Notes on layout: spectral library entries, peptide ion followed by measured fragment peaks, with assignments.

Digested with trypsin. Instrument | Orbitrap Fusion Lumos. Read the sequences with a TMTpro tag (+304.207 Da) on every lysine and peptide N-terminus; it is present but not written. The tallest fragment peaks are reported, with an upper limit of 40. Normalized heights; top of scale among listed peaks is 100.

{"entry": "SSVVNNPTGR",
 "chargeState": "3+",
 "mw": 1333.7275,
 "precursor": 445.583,
 "moz": [215.624, 230.169, 232.140, 255.618, 276.215, 305.214, 333.187, 348.255, 359.028, 360.028, 383.775, 392.247, 413.214, 423.959, 424.293, 430.240, 441.287, 461.268, 479.278, 544.283, 550.352, 555.370, 557.372, 558.376, 578.347, 641.298, 658.325, 669.294, 677.415, 757.392, 791.456, 948.595, 950.586, 952.593, 956.611, 958.628, 960.627, 962.627, 976.589, 1012.594],
 "intensity": [11, 8, 8, 47, 6, 7, 15, 6, 15, 27, 11, 17, 13, 8, 84, 81, 18, 22, 77, 23, 35, 55, 28, 51, 100, 15, 44, 11, 31, 7, 14, 30, 15, 7, 17, 8, 21, 15, 6, 8],
 "annotation": ["y4^2+", "", "y2", "", "", "whole tag", "y3", "", "", "", "", "b1", "y4-NH3", "", "", "y4", "", "b2-H2O", "b2", "y5", "a3", "", "", "", "b3", "y6-NH3", "y6", "", "b4", "y7", "b5", "", "", "", "", "", "", "", "", ""]}
Match confidence: 99%

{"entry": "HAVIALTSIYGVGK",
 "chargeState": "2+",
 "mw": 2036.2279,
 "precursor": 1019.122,
 "moz": [226.812, 226.830, 230.169, 305.214, 414.279, 442.273, 451.320, 485.314, 508.341, 513.310, 531.325, 584.385, 607.408, 612.378, 664.431, 725.463, 796.500, 827.495, 909.583, 940.579, 992.622, 1010.119, 1010.625, 1027.608, 1061.646, 1079.653, 1097.664, 1128.657, 1192.737, 1241.739, 1312.777, 1373.802, 1425.865, 1430.829, 1524.932, 1529.903, 1595.972, 1876.100, 1880.106, 1882.118],
 "intensity": [20, 25, 9, 13, 24, 76, 23, 8, 83, 81, 9, 17, 18, 100, 59, 72, 66, 54, 48, 15, 13, 11, 21, 27, 8, 18, 12, 38, 29, 21, 37, 14, 25, 12, 14, 16, 9, 42, 13, 22],
 "annotation": ["", "", "", "whole tag", "a1", "b1", "y1", "a2", "y2", "b2", "", "a3", "y3", "b3", "y4", "b4", "b5", "y5", "b6", "y6", "b7-H2O", "p-H2O^2+", "b7", "y7", "", "b8-H2O", "b8", "y8", "b9-H2O", "y9", "y10", "b10", "y11", "b11", "y12", "b12", "y13", "", "", ""]}
Match confidence: 99%

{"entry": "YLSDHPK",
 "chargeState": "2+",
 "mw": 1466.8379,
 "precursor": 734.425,
 "moz": [226.810, 226.826, 230.170, 243.399, 301.341, 305.214, 369.196, 388.234, 388.290, 394.253, 415.230, 440.283, 451.321, 468.277, 530.362, 548.373, 581.362, 667.420, 685.430, 706.384, 716.422, 725.422, 766.365, 783.420, 783.504, 800.462, 861.698, 887.495, 892.485, 920.479, 934.193, 1000.578, 1035.549, 1238.684, 1289.701, 1294.711, 1306.714, 1310.714, 1312.725, 1313.730],
 "intensity": [10, 51, 10, 3, 3, 14, 4, 3, 8, 5, 3, 9, 20, 21, 3, 100, 12, 5, 36, 3, 3, 5, 4, 58, 4, 5, 3, 10, 17, 39, 3, 10, 4, 5, 8, 5, 41, 18, 26, 30],
 "annotation": ["", "", "", "", "", "whole tag", "", "", "", "", "", "a1", "y1", "b1", "y2-H2O", "y2", "b2", "y3-H2O", "y3", "", "", "p-H2O^2+", "", "b4", "", "y4", "", "y5", "a5", "b5", "", "y6", "", "", "", "", "", "", "", ""]}
Match confidence: 99%

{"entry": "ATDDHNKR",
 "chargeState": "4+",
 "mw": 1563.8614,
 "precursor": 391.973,
 "moz": [110.071, 149.023, 167.034, 175.119, 226.819, 243.420, 251.046, 286.846, 305.214, 325.188, 348.257, 351.201, 357.068, 361.236, 376.251, 387.470, 429.765, 459.289, 462.910, 464.275, 477.299, 478.770, 487.279, 535.784, 544.794, 561.326, 564.333, 586.312, 592.327, 595.316, 621.826, 630.831, 698.384, 701.394, 707.353, 813.414, 816.420, 910.419, 931.449, 1155.974],
 "intensity": [30, 90, 22, 18, 62, 8, 15, 39, 89, 24, 25, 12, 46, 68, 100, 21, 95, 25, 8, 8, 24, 11, 62, 11, 40, 14, 16, 8, 46, 27, 11, 11, 24, 21, 27, 14, 9, 9, 20, 8],
 "annotation": ["imm. H", "", "", "y1", "", "", "", "y4^3+", "whole tag", "y5^3+", "a1", "", "", "y3^2+", "b1", "p-H2O^4+", "y4^2+", "b2-H2O", "", "", "b2", "y5-NH3^2+", "y5^2+", "y6-H2O^2+", "y6^2+", "", "a3", "y7-H2O^2+", "b3", "y7^2+", "", "", "", "", "b4", "", "", "", "", ""]}
Match confidence: 99%

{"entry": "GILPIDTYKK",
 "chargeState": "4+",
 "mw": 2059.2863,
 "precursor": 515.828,
 "moz": [183.149, 226.818, 230.170, 244.129, 305.213, 323.225, 326.170, 359.245, 362.235, 388.287, 394.763, 404.284, 417.296, 442.314, 447.327, 451.320, 475.319, 491.316, 523.846, 560.409, 574.371, 588.403, 590.347, 604.399, 622.879, 631.882, 688.426, 717.483, 723.487, 727.949, 736.949, 745.593, 788.520, 791.385, 810.431, 845.541, 987.599, 1101.625, 1102.624, 1108.640],
 "intensity": [19, 36, 8, 5, 15, 8, 16, 8, 26, 9, 5, 5, 6, 28, 22, 37, 78, 9, 12, 8, 21, 100, 8, 32, 10, 35, 11, 18, 5, 4, 5, 5, 5, 10, 8, 25, 4, 9, 10, 6],
 "annotation": ["", "", "", "", "whole tag", "", "int PID", "", "b1", "", "", "", "", "y2^2+", "a2", "y1", "b2", "", "y3^2+", "a3", "y4^2+", "b3", "", "", "y5-H2O^2+", "y5^2+", "y6^2+", "", "", "y7-H2O^2+", "y7^2+", "", "", "", "", "", "", "", "", ""]}
Match confidence: 99%